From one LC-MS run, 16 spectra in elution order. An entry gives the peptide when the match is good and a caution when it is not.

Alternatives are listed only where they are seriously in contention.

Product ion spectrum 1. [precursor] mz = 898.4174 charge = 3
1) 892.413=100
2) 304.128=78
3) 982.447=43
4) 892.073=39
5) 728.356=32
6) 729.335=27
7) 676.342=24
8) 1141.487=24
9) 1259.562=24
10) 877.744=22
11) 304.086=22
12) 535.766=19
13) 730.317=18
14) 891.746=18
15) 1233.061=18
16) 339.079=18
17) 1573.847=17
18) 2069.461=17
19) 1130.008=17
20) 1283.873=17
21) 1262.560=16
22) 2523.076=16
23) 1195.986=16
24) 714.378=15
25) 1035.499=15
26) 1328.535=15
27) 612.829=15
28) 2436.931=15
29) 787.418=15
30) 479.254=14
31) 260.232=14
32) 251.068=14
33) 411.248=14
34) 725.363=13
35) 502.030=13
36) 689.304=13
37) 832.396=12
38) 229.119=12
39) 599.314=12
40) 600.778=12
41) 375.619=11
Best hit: AREELEARDEEEQAYFANEHVR via the M+2 peak, moderate; or AREELEARDEEEQ[Deamidated]AYFANEHVR via the M+1 peak, very low
A deamidated peptide is hard to tell from a heavier isotope of the unmodified one.
Annotated peaks (best match):
892.413 precursor-17^3+ M+1
982.447 y16^2+
892.073 precursor-17^3+
728.356 b6
729.335 b12^2+
535.766 b9^2+
891.746 precursor-18^3+
1035.499 y8
411.248 y3
725.363 y6
599.314 b5

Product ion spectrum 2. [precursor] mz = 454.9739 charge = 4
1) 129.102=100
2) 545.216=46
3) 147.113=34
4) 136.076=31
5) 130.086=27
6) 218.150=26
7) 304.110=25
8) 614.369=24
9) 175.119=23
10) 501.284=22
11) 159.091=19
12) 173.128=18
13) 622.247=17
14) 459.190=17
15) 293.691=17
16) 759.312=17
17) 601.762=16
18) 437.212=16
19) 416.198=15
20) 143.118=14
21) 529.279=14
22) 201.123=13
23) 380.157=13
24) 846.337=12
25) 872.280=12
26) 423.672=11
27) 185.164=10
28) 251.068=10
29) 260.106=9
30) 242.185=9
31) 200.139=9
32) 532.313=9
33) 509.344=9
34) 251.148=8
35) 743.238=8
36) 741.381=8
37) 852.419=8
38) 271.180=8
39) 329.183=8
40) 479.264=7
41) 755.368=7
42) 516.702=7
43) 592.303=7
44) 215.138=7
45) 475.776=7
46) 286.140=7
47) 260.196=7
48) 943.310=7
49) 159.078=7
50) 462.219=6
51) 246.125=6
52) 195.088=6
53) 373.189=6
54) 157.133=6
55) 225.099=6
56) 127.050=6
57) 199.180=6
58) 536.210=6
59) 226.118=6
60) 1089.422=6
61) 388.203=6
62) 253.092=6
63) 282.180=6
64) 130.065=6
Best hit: LKVC[Carbamidomethyl]ILGDASHC[Carbamidomethyl]DEAK via the M+1 peak, very high
Bonds covered: 12 of 15; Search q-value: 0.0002
Annotated peaks:
129.102 y1-18
545.216 y10^2+
147.113 y1
130.086 y1-17
218.150 y2
614.369 b5
501.284 b4
622.247 y5
459.190 y8^2+
759.312 y6
601.762 y11^2+
529.279 b10^2+
201.123 y2-17
380.157 y6^2+
846.337 y7
423.672 y7^2+
260.106 internal VC[Carbamidomethyl]
242.185 b2
200.139 y2-18
251.148 b4^2+
329.183 y3-18
516.702 y9^2+
286.140 internal LGD
159.078 internal AS
462.219 y4
373.189 internal VC[Carbamidomethyl]I
225.099 internal SH
536.210 y10-18^2+
1089.422 y10
388.203 internal KVC[Carbamidomethyl]

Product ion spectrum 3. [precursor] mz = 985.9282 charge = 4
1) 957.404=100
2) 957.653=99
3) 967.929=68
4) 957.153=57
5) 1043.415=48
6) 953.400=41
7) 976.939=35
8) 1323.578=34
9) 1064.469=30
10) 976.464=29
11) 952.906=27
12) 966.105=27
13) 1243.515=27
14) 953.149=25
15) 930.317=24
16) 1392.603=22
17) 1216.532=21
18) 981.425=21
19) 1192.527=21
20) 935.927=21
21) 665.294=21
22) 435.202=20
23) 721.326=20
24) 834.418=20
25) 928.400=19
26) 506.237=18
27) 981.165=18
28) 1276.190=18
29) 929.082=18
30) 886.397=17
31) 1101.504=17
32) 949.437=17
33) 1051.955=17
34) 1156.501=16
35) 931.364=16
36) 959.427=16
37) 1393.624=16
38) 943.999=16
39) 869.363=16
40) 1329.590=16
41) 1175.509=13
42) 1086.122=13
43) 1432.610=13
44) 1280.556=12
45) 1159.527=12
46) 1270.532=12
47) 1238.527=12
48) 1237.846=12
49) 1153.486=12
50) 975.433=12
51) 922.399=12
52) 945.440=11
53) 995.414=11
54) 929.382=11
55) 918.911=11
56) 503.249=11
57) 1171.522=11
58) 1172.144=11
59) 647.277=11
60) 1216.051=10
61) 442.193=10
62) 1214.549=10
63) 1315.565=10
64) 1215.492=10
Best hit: IPSEQEDEDIHSQNDVLEC[Carbamidomethyl]LEEHQDDLSQAC[Carbamidomethyl]QK via the M+2 peak, very high
Bonds covered: 19 of 32; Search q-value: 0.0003
Annotated peaks:
957.404 y32^4+ M+1
957.653 y32^4+ M+2
957.153 y32^4+
1043.415 b9
1323.578 y22^2+
1064.469 y9
966.105 y24^3+
1243.515 y31^3+
1192.527 y10
665.294 y11^2+
435.202 y3
721.326 y6
834.418 y7
928.400 b8
506.237 y4
981.165 precursor-17^4+
1101.504 y18^2+
949.437 y8
1051.955 y17^2+
1156.501 b10
869.363 b15^2+
1329.590 y11
1175.509 y10-17
975.433 b17^2+
922.399 y15-17^2+
995.414 y16^2+
918.911 b16^2+
1171.522 y29^3+
647.277 b11^2+
1216.051 y20^2+
442.193 internal PSEQ

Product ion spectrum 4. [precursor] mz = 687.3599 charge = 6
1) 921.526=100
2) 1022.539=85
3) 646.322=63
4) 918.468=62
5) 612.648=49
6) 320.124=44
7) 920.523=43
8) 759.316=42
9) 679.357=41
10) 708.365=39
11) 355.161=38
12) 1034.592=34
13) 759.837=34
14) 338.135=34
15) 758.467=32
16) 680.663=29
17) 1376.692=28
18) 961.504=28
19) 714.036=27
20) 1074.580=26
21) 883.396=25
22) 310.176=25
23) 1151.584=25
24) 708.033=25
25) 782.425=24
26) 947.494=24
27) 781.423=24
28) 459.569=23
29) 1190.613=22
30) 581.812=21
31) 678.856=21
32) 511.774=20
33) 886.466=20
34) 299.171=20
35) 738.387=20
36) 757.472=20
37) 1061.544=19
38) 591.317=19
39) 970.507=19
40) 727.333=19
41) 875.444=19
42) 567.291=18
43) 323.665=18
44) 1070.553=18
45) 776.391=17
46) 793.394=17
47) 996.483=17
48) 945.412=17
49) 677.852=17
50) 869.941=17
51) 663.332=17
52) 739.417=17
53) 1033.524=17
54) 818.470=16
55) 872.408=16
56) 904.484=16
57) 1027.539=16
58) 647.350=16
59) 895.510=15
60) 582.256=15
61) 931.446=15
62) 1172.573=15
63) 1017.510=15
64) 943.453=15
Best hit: RPN[Deamidated]STKEEPLKLEITSDNSLGVSFVPQEPGEHQISVR, low; or RPNSTKEEPLKLEITSDNSLGVSFVPQEPGEHQISVR via the M+1 peak, low
A deamidated peptide is hard to tell from a heavier isotope of the unmodified one.
Annotated peaks (best match):
1022.539 y9
355.161 internal PQE
1376.692 y12
961.504 b17-18^2+
1151.584 y10
947.494 b26^3+
459.569 y12^3+
511.774 y9^2+
738.387 y13^2+
970.507 b17^2+
567.291 y10-18^2+
739.417 y6
1033.524 y19^2+
904.484 b16-17^2+
1027.539 b18^2+
647.350 b17^3+
943.453 b8

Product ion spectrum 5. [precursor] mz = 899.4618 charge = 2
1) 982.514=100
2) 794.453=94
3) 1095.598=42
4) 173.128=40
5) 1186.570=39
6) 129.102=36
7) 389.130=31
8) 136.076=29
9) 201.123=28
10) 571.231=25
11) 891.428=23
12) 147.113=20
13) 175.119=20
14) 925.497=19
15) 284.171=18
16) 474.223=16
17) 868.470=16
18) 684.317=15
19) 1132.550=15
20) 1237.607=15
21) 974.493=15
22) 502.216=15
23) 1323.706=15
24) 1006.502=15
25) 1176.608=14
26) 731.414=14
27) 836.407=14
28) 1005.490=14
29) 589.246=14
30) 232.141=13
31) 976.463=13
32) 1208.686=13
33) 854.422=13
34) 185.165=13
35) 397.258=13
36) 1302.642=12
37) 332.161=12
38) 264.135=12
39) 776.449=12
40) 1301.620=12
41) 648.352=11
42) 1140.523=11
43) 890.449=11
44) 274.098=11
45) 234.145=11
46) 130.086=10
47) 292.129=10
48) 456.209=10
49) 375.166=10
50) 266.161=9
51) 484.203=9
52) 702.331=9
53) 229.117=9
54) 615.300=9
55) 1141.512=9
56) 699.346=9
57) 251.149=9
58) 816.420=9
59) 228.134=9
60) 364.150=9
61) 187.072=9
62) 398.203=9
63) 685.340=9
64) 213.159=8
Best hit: SISGEDLLGMPTAQLHK via the M+1 peak, very high
Bonds covered: 10 of 16; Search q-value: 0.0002
Annotated peaks:
982.514 y9
794.453 y7
1095.598 y10
173.128 a2
129.102 y1-18
389.130 internal SGED
201.123 b2
571.231 b6-18
147.113 y1
925.497 y8
284.171 y2
474.223 b5
684.317 b7-18
1323.706 y12
589.246 b6
1208.686 y11
854.422 b9-18
397.258 y3
776.449 y7-18
890.449 precursor-17^2+
130.086 y1-17
456.209 b5-18
266.161 y2-18
702.331 b7
229.117 internal DL
251.149 internal LH
187.072 internal GE
398.203 internal PTAQ

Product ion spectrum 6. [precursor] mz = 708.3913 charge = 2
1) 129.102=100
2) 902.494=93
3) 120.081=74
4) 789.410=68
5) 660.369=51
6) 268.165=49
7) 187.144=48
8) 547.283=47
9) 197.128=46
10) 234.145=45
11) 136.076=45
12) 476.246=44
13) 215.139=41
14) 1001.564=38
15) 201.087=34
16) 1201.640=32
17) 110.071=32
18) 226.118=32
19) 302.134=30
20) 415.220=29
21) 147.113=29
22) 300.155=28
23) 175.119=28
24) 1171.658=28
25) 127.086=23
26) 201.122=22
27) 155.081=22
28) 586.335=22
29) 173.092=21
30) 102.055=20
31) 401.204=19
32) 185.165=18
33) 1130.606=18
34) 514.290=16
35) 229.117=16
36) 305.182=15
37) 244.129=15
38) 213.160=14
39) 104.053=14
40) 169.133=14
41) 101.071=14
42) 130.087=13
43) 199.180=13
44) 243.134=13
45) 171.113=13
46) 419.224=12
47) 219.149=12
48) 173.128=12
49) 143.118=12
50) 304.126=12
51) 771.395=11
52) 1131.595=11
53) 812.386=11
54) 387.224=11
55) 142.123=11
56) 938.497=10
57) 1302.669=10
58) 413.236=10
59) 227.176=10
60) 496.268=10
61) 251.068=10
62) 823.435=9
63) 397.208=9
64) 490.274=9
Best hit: KDPGLSELLLDSK via the M+1 peak, low
Annotated peaks:
129.102 y1-18
234.145 y2
226.118 b2-18
147.113 y1
1171.658 y11
586.335 y11^2+
102.055 immonium E
244.129 b2
130.087 y1-17

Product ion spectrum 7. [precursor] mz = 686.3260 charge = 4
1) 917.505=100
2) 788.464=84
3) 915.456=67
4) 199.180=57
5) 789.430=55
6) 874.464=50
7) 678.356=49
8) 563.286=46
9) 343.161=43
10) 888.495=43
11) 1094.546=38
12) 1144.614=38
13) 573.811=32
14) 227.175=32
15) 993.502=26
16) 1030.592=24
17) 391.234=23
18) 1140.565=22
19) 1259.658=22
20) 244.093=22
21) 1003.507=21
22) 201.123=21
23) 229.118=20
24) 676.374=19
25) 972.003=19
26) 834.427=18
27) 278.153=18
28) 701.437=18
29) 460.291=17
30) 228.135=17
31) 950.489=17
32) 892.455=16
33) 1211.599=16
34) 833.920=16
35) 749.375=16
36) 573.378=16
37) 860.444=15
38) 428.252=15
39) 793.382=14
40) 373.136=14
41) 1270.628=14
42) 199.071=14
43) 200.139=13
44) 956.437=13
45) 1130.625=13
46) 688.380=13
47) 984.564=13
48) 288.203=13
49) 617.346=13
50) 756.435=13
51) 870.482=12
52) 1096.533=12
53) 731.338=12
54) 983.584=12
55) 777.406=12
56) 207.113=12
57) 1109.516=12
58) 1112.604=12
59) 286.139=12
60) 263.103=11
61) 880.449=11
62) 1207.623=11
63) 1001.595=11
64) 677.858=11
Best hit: ESFDQFDLDKNGHITTSEIGEVMK via the M+2 peak, moderate; or ESFDQFDLDKN[Deamidated]GHITTSEIGEVMK via the M+1 peak, very low
A deamidated peptide is hard to tell from a heavier isotope of the unmodified one.
Annotated peaks (best match):
563.286 y5
1094.546 y10
993.502 y9
676.374 y6
278.153 y2
892.455 y8
749.375 y14-18^2+
199.071 b2-18
1109.516 b20-17^2+
1207.623 y11

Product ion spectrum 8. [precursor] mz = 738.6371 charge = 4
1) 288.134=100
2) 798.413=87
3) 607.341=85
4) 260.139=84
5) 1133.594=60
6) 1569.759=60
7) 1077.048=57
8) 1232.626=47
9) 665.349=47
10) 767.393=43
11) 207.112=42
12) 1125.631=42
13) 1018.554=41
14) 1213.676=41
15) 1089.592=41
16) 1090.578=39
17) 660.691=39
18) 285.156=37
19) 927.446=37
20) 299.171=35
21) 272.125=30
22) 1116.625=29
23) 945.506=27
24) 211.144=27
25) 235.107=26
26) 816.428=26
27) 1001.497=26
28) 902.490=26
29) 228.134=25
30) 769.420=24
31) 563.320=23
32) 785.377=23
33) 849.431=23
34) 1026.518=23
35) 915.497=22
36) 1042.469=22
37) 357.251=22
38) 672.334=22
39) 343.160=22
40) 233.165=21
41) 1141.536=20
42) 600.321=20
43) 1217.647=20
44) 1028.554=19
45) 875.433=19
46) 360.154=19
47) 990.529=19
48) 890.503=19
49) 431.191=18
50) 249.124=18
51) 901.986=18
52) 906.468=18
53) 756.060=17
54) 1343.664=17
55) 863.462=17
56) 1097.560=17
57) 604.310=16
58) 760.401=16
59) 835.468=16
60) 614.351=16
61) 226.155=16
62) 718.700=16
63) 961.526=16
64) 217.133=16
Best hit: TWINAVLGGEVLKPEPDQKDFHESLK via the M+1 peak, moderate; or TWIN[Deamidated]AVLGGEVLKPEPDQKDFHESLK, very low
A deamidated peptide is hard to tell from a heavier isotope of the unmodified one.
Annotated peaks (best match):
288.134 b2
260.139 a2
1133.594 y20^2+
1569.759 y13
1077.048 y19^2+
285.156 internal NAV
299.171 internal INA
228.134 internal LGG
785.377 y13^2+
849.431 y14^2+
672.334 y11^2+
343.160 internal GGEV
875.433 y7
756.060 y20^3+
1343.664 y11
604.310 y15^3+
760.401 y6

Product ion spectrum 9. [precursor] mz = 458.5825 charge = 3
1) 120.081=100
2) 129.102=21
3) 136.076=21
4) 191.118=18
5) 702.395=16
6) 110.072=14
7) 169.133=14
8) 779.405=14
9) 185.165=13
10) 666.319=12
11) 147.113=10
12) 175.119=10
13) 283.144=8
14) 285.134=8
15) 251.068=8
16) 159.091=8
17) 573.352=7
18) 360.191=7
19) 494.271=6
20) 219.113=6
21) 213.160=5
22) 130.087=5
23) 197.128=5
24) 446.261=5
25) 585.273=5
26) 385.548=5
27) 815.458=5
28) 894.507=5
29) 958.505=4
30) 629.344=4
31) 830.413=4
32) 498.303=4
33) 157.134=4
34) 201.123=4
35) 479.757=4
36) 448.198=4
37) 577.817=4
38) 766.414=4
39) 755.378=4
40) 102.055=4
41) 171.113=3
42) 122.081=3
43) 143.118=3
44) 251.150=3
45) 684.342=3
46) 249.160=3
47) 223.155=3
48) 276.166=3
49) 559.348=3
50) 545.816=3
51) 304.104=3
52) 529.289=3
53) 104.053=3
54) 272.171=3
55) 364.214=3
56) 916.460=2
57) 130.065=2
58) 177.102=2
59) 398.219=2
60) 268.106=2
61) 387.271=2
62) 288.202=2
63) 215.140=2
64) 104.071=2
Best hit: FAPVKLEM[Oxidation]FFK via the M+1 peak, moderate
Annotated peaks:
120.081 immonium F
129.102 y1-18
191.118 a2
147.113 y1
219.113 b2
130.087 y1-17
385.548 y9^3+
894.507 y7-64
958.505 y7
830.413 y6
479.757 y7^2+
577.817 y9^2+
766.414 y6-64
102.055 immonium E
545.816 y9-64^2+
529.289 y8^2+
104.053 immonium M
272.171 b5^2+

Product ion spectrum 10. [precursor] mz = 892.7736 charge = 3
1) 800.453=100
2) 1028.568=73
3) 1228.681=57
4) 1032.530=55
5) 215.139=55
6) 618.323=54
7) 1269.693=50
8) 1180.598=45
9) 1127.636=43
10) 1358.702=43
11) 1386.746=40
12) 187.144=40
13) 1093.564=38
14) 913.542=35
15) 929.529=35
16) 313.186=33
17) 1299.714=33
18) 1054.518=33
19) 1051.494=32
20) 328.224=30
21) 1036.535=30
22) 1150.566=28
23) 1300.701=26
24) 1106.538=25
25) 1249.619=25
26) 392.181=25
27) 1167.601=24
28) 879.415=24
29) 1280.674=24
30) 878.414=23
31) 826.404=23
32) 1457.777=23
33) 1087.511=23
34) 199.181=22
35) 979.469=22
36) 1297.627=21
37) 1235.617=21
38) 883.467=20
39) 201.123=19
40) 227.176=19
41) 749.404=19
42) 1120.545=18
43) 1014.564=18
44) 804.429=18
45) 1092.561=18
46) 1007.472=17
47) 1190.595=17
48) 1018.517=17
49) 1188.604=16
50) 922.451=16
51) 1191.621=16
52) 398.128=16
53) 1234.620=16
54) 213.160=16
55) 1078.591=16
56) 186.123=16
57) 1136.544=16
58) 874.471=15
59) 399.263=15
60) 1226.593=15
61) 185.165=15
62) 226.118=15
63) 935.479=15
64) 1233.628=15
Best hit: SLKIDYDSIEAC[Carbamidomethyl]VSGPLGNELEHK via the M+2 peak, high
Bonds covered: 7 of 23; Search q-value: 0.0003
Annotated peaks:
1180.598 y11
1093.564 y10
1036.535 y9
826.404 y7
1235.617 b11
201.123 b2
1018.517 b9-17
922.451 b8

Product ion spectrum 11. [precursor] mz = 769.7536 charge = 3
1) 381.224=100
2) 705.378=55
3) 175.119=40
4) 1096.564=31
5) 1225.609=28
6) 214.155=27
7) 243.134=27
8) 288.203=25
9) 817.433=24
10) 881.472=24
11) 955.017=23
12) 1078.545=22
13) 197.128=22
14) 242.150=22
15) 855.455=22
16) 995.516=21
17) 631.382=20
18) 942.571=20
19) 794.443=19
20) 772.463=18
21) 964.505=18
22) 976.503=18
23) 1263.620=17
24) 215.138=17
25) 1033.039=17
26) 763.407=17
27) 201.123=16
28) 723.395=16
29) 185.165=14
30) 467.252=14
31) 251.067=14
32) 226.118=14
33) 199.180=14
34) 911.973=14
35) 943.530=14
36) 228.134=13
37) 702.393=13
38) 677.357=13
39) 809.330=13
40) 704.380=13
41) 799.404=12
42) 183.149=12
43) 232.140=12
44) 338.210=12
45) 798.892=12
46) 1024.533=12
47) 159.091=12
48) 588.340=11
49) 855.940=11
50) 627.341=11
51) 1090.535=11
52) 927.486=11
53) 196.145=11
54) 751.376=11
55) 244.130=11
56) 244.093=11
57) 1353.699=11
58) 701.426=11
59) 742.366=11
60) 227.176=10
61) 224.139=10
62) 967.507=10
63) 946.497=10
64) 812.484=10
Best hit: QLLELLNEKETNSYTLEIR via the M+1 peak, high
Bonds covered: 13 of 18; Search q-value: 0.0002
Annotated peaks:
175.119 y1
1096.564 y9
1225.609 y10
214.155 a2
243.134 internal LE
288.203 y2
881.472 y7
1078.545 y9-18
197.128 internal TL-18
242.150 b2
995.516 y8
631.382 y5
794.443 y6
976.503 y16^2+
215.138 internal TL
1033.039 y17^2+
763.407 precursor-18^3+
467.252 b4-17
199.180 internal LL-28
911.973 y15^2+
228.134 internal LN
677.357 y11^2+
704.380 b12-18^2+
338.210 b3-17
798.892 y13^2+
1024.533 y17-17^2+
244.093 internal NE
1353.699 y11
227.176 internal LL
224.139 b2-18
967.507 y16-18^2+

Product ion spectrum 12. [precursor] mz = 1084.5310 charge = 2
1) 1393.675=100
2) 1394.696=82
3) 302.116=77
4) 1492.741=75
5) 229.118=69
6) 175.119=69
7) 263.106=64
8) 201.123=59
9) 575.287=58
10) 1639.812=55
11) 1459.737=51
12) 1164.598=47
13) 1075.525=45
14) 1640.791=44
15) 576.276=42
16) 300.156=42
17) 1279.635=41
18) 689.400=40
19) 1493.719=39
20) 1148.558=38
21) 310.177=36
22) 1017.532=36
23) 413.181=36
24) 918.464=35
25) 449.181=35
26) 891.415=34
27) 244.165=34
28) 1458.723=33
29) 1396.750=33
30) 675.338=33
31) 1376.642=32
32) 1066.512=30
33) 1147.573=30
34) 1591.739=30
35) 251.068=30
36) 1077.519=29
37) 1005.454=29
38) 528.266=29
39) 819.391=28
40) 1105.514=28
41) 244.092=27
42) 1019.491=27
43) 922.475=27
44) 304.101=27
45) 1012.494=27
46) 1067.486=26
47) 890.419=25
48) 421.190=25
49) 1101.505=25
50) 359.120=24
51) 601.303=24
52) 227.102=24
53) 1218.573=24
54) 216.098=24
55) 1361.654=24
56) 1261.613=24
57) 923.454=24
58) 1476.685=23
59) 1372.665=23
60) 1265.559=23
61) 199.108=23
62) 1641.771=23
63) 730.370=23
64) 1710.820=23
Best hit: LWFKDEELVDWEPEMAK via the M+3 peak, low
Annotated peaks:
201.123 y2-17
575.287 y5
891.415 y7 M+1
1005.454 y8
819.391 b6
890.419 y7

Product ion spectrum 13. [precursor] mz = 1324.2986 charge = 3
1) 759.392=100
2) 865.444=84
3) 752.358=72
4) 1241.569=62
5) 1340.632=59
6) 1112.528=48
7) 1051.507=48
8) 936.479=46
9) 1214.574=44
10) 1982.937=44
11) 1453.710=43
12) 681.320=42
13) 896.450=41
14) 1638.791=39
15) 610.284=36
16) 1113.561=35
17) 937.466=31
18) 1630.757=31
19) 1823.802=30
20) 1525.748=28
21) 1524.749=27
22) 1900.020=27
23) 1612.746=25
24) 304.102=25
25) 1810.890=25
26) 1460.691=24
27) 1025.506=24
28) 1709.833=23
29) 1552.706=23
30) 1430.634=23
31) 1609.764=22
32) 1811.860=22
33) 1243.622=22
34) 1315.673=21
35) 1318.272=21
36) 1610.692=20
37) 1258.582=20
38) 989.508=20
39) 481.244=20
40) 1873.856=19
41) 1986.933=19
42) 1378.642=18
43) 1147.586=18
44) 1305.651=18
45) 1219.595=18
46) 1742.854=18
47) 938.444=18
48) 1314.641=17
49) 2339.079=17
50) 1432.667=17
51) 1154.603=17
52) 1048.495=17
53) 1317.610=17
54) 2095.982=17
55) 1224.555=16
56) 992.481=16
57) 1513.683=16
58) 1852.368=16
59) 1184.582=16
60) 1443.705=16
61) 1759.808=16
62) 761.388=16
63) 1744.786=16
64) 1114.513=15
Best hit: HETLEAAIADYSETVNELGDTANALVESEHPESEAVK via the M+2 peak, very high
Bonds covered: 25 of 36; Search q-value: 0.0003
Annotated peaks:
759.392 y7
865.444 b8
752.358 b7
1241.569 y11
1340.632 y12
1112.528 y10
1051.507 b10
936.479 b9
1214.574 b11
1982.937 y19
1453.710 y13
681.320 b6
896.450 y8
1638.791 y15
610.284 b5
1630.757 b15
1525.748 y14 M+1
1524.749 y14
1612.746 b15-18
1810.890 y17
1025.506 y9
1709.833 y16
1552.706 y29^2+
1430.634 b13
1258.582 b24^2+
481.244 b4
1873.856 b17
1986.933 b18
1219.595 y23^2+
2339.079 y22
1048.495 y20^2+
1317.610 precursor-18^3+
2095.982 y20
1224.555 y11-17
1513.683 b14-18
1744.786 b16

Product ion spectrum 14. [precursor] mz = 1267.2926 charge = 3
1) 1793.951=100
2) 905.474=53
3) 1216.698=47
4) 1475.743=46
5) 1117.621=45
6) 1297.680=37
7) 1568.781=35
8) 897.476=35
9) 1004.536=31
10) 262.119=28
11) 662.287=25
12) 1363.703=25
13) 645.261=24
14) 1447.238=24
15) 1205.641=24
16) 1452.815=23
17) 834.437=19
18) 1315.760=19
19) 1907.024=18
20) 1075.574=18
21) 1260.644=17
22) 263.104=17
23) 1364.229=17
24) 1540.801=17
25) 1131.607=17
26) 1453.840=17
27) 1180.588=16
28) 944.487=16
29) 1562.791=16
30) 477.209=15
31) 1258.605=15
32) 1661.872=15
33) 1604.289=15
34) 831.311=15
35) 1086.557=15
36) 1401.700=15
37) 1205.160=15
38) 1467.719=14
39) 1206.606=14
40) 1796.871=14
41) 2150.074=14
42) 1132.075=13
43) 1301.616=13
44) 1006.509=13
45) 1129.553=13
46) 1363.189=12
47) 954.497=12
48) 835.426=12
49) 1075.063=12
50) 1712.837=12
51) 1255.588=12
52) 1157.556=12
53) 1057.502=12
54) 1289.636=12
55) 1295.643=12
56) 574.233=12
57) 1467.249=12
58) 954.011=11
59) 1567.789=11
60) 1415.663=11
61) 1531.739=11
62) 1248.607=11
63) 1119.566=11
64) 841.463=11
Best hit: NFNTNAGEGPAMGQFLNQLPEDHVVLVATQELTSR via the M+2 peak, very high
Bonds covered: 20 of 34; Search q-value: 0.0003
Annotated peaks:
1793.951 y16
905.474 y8
1216.698 y11
1475.743 y27^2+
1117.621 y10
1297.680 y23^2+
1568.781 y29^2+
897.476 y16^2+
1004.536 y9
262.119 b2
662.287 b6
645.261 b6-17
1447.238 y26^2+
1452.815 y13
834.437 y7
1315.760 y12
1907.024 y17
1075.574 y19^2+ M+1
1260.644 precursor-18^3+
1131.607 y20^2+
477.209 b4
1604.289 y30^2+
831.311 b8-17
1205.160 y21^2+
1363.189 y24^2+
1075.063 y19^2+
574.233 b5-17
1467.249 y27-17^2+
954.011 y17^2+
1531.739 y28-17^2+

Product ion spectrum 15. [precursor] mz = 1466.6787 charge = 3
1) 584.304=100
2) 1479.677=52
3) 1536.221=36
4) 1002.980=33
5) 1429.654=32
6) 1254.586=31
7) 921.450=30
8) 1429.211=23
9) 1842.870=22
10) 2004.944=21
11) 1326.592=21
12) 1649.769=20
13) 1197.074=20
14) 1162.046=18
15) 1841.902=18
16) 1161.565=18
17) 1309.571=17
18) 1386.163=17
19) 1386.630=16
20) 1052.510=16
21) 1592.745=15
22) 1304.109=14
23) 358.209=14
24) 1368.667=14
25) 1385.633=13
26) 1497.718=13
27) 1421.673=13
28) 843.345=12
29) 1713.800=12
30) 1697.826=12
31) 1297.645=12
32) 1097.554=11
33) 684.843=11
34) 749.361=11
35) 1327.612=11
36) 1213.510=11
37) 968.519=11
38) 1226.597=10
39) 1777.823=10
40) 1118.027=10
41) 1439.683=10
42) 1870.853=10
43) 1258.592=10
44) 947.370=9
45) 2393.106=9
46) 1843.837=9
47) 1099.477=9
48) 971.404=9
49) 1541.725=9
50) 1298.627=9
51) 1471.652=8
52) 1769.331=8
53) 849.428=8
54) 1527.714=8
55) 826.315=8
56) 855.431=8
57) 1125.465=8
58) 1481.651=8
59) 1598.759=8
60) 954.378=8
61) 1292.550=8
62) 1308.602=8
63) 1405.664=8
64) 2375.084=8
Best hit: ALQDDNGEQQNIITSYVDASMVYGSSLEAAEELRDPENPK via the M+1 peak, very high
Bonds covered: 26 of 39; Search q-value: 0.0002
Annotated peaks:
584.304 y5
1479.677 y27^2+
1536.221 y28^2+
1002.980 y18^2+
1254.586 y23^2+
921.450 y17^2+
2004.944 b18
1326.592 b12
1649.769 y30^2+
1197.074 y22^2+
1841.902 y17
1161.565 y21^2+
1309.571 b12-17
1052.510 y19^2+
1592.745 y29^2+
1304.109 y24^2+
358.209 y3
1368.667 y12
1385.633 y25^2+
1497.718 y13
1421.673 b13-18
843.345 b8
1713.800 y31^2+
1697.826 y15
1297.645 y11
1097.554 y9
684.843 y12^2+
749.361 y13^2+
1213.510 b11
968.519 y8
1226.597 y10
1777.823 y32^2+
1118.027 y20^2+
1439.683 b13
1870.853 y34^2+
2393.106 b22
1099.477 b10
971.404 b9
1769.331 y32-17^2+
849.428 y15^2+
1527.714 y28-17^2+
826.315 b8-17
855.431 y7
954.378 b9-17
1308.602 b12-18
2375.084 b22-18

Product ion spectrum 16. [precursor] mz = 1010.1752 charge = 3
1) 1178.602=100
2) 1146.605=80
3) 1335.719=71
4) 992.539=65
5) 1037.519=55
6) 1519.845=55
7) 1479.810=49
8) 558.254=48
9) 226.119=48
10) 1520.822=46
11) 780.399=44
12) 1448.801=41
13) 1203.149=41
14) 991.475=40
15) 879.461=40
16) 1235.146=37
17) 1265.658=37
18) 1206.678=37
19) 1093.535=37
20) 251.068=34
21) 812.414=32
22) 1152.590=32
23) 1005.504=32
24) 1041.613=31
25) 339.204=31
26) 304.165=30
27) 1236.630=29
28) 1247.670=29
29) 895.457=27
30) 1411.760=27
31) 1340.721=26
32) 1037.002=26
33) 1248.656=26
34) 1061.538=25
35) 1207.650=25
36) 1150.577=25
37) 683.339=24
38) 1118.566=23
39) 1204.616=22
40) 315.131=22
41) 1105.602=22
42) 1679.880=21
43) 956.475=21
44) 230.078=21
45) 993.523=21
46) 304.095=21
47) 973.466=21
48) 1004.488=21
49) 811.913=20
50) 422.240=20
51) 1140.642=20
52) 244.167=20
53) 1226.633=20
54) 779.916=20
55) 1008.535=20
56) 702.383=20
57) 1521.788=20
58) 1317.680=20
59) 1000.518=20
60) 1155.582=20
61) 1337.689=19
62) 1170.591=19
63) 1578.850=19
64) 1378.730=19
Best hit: NDTNLIGLLYTADLM[Oxidation]DLIGFDRIEER via the M+2 peak, high
Bonds covered: 9 of 25; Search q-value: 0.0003
Annotated peaks:
1178.602 y20^2+
1146.605 y20-64^2+
558.254 b5
1203.149 y21-64^2+
1235.146 y21^2+
1093.535 y18^2+
812.414 y13^2+ M+1
304.165 y2
1247.670 y10
1037.002 y17^2+
230.078 b2
1004.488 y8-17
811.913 y13^2+
1226.633 y21-17^2+
779.916 y13-64^2+
702.383 y5

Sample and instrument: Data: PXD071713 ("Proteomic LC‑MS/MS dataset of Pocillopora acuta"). Taxonomy: Pocillopora acuta. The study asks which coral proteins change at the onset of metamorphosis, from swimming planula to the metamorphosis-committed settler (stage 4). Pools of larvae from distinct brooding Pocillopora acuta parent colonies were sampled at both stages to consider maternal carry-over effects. Sample details: material: whole larvae (pool of 10); time: stage 4 settler. Protease: trypsin. Fragmentation by HCD; spectra measured on Q Exactive HF.